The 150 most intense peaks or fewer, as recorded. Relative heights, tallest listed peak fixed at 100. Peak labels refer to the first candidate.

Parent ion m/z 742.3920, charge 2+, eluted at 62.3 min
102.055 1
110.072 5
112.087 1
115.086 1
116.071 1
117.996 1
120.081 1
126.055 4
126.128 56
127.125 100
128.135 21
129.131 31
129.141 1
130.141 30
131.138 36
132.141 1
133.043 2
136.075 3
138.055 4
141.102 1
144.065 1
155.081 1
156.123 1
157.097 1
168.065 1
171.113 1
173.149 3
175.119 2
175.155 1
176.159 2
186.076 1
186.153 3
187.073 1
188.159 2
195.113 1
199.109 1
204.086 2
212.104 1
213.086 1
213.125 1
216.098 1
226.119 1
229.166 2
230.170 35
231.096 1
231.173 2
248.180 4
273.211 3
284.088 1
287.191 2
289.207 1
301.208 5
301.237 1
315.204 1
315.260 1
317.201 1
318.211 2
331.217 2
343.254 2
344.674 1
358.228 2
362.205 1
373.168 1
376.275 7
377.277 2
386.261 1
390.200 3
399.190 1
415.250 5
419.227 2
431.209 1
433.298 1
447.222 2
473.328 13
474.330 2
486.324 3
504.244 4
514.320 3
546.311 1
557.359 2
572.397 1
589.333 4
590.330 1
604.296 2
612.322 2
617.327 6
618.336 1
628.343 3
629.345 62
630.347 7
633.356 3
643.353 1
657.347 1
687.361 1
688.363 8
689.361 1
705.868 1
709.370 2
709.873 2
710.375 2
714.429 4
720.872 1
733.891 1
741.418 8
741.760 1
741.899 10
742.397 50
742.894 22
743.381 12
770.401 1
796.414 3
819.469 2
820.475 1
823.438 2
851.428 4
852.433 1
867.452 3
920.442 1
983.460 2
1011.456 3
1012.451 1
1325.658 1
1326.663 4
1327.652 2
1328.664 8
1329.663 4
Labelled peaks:
* 376.275 = y1 +K[TMT6plex]
* 473.328 = y2 +P
* 633.356 = y3 +C[Carbamidomethyl]
* 796.414 = y4 +Y
* 867.452 = y5 +A
* 287.191 = b1 +[TMT6plex]-G
* 447.222 = b2 +C[Carbamidomethyl]
* 504.244 = b3 +G
* 617.327 = b4 +I
* 688.363 = b5 +A
* 851.428 = b6 +Y
* 1011.456 = b7 +C[Carbamidomethyl]
* 390.200 = y4-NH3++
* 419.227 = a2
* 589.333 = a4
* 823.438 = a6
* 983.460 = a7
* 742.397 = precursor++
* 133.043 = immonium C(cam)
* 136.075 = immonium Y
* 230.170 = tag ion
* 126.128 = tag reporter
* 127.125 = tag reporter
* 128.135 = tag reporter
* 129.131 = tag reporter
* 129.141 = tag reporter
* 130.141 = tag reporter
* 131.138 = tag reporter
* 132.141 = tag reporter isotope
* 231.173 = tag ion isotope
* 377.277 = y1 isotope
* 474.330 = y2 isotope
* 618.336 = b4 isotope
* 689.361 = b5 isotope
* 742.894 = precursor++ isotope
* 852.433 = b6 isotope
* 1012.451 = b7 isotope
First choice: [TMT6plex]-GC[Carbamidomethyl]GIAYC[Carbamidomethyl]PK[TMT6plex] (0.99)
Modified residues: a TMT 6/10/11-plex tag on the N-terminus, carbamidomethylation on C2, carbamidomethylation on C7 and a TMT 6/10/11-plex tag on K9; Theoretical neutral mass: 1482.7729 Da; Error: -2.3 ppm; Intensity explained: 66%; Bond coverage: 8 of 8; Neutral mass: 1482.769 Da; Cleavage: one end was not made by the enzyme

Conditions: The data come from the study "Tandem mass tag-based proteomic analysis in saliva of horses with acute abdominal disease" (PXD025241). Organism(s): Equus caballus. The sample: material: saliva; mixed conditions: acute abdominal disease and healthy horses with pooled internal standard. Digestion: trypsin. The instrument in this experiment was Q Exactive Plus.